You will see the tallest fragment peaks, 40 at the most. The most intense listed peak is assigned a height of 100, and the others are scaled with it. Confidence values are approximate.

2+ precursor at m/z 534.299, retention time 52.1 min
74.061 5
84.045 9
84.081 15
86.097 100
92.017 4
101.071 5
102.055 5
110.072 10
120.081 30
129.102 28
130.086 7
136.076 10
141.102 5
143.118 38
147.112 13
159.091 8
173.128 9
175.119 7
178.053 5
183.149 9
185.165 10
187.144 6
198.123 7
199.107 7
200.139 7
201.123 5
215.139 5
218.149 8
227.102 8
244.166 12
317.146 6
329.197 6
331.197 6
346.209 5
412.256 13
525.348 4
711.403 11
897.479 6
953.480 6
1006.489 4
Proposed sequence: [+57.0215]-IWADIPAPK (confidence 0.90)
Mods: carbamidomethylation on the N-terminus
Elemental formula: C51H78N12O13
Matched intensity: 55%
Protein match: Alpha-aminoadipic semialdehyde dehydrogenase (ALDH7A1, P49419)
Residues: 101-109
Precursor neutral mass: 1066.583 Da
Marked peaks:
y1	147.112
y2	244.166
y4	412.256
y7	711.403
y8	897.479
y1-H2O	129.102
y1-NH3	130.086
a1	143.118
a2	329.197
K-NH3 immonium	84.081
L/I immonium	86.097
W immonium	159.091

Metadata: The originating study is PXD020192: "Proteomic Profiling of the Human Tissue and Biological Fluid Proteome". The sample comes from Homo sapiens. Conditions of this sample: material: medulla oblongata; clinical group: normal. Protease for the digest: trypsin. Peptides were fragmented with HCD and the spectra were recorded on Q Exactive HF.